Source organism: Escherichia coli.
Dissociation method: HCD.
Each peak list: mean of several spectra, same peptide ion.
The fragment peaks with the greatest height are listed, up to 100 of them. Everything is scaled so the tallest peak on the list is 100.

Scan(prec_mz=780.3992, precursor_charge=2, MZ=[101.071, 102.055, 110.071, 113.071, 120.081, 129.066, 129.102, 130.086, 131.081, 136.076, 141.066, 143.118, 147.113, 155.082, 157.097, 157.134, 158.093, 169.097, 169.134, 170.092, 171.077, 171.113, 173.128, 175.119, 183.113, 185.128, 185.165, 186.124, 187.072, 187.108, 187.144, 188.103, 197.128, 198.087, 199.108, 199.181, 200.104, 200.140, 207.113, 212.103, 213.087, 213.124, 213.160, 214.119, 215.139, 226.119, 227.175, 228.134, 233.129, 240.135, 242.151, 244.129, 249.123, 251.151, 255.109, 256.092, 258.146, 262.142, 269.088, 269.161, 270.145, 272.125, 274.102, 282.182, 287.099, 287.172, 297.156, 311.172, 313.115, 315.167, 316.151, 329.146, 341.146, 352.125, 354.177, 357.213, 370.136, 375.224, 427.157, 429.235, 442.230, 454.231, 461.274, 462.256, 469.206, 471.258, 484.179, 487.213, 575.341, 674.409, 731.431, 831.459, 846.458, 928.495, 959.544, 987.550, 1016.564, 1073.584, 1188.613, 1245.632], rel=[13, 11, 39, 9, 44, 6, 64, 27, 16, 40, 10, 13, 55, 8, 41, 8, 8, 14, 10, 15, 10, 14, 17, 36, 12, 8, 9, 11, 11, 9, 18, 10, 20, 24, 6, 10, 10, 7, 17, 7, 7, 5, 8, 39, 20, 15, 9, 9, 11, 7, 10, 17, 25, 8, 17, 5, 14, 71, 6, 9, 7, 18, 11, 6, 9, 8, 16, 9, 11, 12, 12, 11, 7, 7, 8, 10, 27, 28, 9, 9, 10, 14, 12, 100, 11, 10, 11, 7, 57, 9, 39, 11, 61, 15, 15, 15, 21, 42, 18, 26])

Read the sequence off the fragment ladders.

A neutral mass of 1558.784 Da follows from the precursor at m/z 780.3992 with charge 2+.

From the C-terminus, the y series, with water plus one proton (19.018) as its origin:
y1 147.113: +128.095 = K
y2 262.142: +115.029 = D
y3 375.224: +113.082 = L/I
y4 462.256: +87.032 = S
y5 575.341: +113.085 = L/I
y6 674.409: +99.068 = V
y7 731.431: +57.022 = G
y8 846.458: +115.027 = D
y9 959.544: +113.086 = L/I
y10 1016.564: +57.020 = G
y11 1073.584: +57.020 = G
y12 1188.613: +115.029 = D
y13 1245.632: +57.019 = G
Remainder from the last y ion to MH+: 314.16 = a gap that fits K + W (order open)

The b-ion series, read from the N-terminus, with a start of 1.007 (one proton):
b(n) 157.097: +156.090 = a gap that fits R, or G + V (order open)
b(n) 214.119: +57.022 = G
b(n) 315.167: +101.048 = T
b(n) 487.213: +172.046 = a gap that fits D + G (order open)

What the steps support is [156.090]GTGDGGLDGVLSLDK; they leave the rest open. L is written for L/I.

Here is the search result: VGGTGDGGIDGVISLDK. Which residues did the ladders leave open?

156.090 Da is VG, whose residues add up to 156.090.
Total: 1558.784 Da calculated, 1558.784 Da from the precursor.

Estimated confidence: firm
Explained peaks: y1 147.11; y2 262.14; y3 375.22; y4 462.26; y5 575.34; y6 674.41; y7 731.43; y8 846.46; y9 959.54; y10 1016.56; y11 1073.58; y12 1188.61; y13 1245.63; b2 157.10; b3 214.12; b4 315.17; b6 487.21; y1-NH3 130.09; y2-H2O 244.13; y3-H2O 357.21; b4-H2O 297.16; b5-H2O 354.18; b6-H2O 469.21; a2 129.10; a3 186.12; a4 287.17; internal-GI-CO 143.12; internal-GI 171.11; internal-VI-CO 185.17; internal-VI 213.16; internal-GGI 228.13; internal-TGD-H2O 256.09; internal-DGV 272.13; internal-TGD 274.10; internal-GDGG 287.10; internal-SLD 316.15; internal-ISLD 429.24